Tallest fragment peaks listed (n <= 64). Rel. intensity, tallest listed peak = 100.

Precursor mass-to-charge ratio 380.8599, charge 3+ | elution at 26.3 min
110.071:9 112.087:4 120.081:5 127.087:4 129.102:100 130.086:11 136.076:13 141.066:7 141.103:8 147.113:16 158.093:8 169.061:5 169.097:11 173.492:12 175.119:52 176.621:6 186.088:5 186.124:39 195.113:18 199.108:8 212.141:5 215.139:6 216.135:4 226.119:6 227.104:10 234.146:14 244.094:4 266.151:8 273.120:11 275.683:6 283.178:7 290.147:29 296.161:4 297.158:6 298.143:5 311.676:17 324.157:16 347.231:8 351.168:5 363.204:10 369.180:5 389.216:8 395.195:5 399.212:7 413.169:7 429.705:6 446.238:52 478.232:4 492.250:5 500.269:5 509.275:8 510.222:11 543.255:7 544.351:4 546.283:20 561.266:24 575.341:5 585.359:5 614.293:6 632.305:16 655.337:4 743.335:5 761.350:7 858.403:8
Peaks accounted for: y4 (446.238); y1 (175.119); b2 (186.124); y2 (290.147); y5 (561.266); y3(2+) (195.113); y6 (632.305); int(PPE) (324.157); y2-NH3 (273.120); b2-NH3 (169.097); int(PPEAD) (510.222); int(PE) (227.104); b4-NH3 (363.204); y8 (858.403); b3-NH3 (266.151); y1-NH3 (158.093); y3 (389.216); int(PE-CO) (199.108); b5 (509.275); int(PEAD) (413.169); y7 (761.350); y5-H2O (543.255); b3 (283.178); y8(2+) (429.705); y6-H2O (614.293); int(PEA) (298.143); int(PPEA) (395.195); b5-NH3 (492.250); y7-H2O (743.335); imm. R-NH3 (112.087); int(ADG) (244.094); y9(2+) (478.232)
Candidate sequences:
#1 GKPPEADGVDR | 99%
PTMs: none; Calculated mass: 1139.5571 Da; Error: +0.7 ppm; Bond coverage: 9 of 10; Taxon: Homo sapiens

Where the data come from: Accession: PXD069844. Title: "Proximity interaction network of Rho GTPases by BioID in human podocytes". In terms of species, the sample is from Homo sapiens. Conditions of this sample: material: immortalized podocytes, streptavidin pulldown; treatment: BioID bait Cdc42; genotype: wild type. The proteins were cleaved with trypsin. These spectra were measured on Orbitrap Fusion.